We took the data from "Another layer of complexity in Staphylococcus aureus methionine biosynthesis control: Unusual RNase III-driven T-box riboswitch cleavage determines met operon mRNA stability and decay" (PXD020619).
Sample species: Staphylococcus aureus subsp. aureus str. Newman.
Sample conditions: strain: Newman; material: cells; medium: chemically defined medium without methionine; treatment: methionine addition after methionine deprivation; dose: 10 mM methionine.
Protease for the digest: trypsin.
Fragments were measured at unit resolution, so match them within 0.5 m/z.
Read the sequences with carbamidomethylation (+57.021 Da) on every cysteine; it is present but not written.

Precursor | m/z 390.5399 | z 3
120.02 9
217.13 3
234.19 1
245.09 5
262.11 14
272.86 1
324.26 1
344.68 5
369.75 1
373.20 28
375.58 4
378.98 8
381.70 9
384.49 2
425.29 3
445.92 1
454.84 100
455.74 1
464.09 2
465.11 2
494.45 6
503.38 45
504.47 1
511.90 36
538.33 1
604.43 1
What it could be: {"FNYGGSGALRK": 0.99}
Modified residues: none; Molecular formula: C52H80N16O15; Calculated mass: 1168.5989 Da; Cleavages seen: 4 of 10; Species: Staphylococcus aureus; Order not shown by the fragments: G5-K11
Interpreted peaks: 120.02: F immonium, 245.09: b2-NH3+, 262.11: b2+, 344.68: y7++, 373.20: y8++, 384.49: precursor-H2O+++, 454.84: y9++, 511.90: y10++